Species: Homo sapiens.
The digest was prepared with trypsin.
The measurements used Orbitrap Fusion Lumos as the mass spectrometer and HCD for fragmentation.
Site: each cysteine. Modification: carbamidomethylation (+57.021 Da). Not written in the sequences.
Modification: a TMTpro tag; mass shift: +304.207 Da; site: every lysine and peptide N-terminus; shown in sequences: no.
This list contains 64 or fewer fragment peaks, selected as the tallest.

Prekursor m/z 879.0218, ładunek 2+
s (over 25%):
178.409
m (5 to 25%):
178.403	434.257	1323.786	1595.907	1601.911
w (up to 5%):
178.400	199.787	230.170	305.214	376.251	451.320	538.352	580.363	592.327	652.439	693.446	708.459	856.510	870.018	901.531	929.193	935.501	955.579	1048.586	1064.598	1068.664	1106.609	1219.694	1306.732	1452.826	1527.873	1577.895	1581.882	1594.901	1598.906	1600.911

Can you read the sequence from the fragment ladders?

A neutral mass of 1756.029 Da follows from the precursor at m/z 879.0218 with charge 2+.

Starting from water plus a proton (19.018), the y series reads from the C-terminus:
y1 451.320: +432.302 = K(+304.21)
y2 580.363: +129.043 = E
y3 693.446: +113.083 = L/I
y4 856.510: +163.064 = Y
y5 955.579: +99.069 = V
y6 1068.664: +113.085 = L/I
y? 1323.786: +255.122 = a gap that this step does not resolve
Interval from the last y ion to the full peptide (MH+): 433.25 = E with the terminal +304.21

b ions, from the N-terminus, starting at a proton (1.007):
b1 434.257: +433.250 = E with the terminal +304.21
b? 901.531: +467.274 = a gap that this step does not resolve
b? 1064.598: +163.067 = Y
b? 1306.732: +242.134 = tentatively E + L/I, order unknown
Last b ion to whole peptide (MH+, less water): 432.29 = K(+304.21)

Result: E{255.122}LVYLEK, incomplete where a mass is shown. Any L could be I.

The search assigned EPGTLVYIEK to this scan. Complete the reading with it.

Gap 255.122 -> PGT (255.122)
The whole peptide comes to 1756.027 Da, against 1756.029 measured.

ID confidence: 99%
Fragment matches:
mz,ion
434.257,b(1)
1323.786,y(9)
856.510,y(4)
451.320,y(1)
901.531,b(6)
580.363,y(2)
1306.732,b(9)
870.018,precursor-H2O++
305.214,cleaved tag
955.579,y(5)
1064.598,b(7)
1068.664,y(6)
693.446,y(3)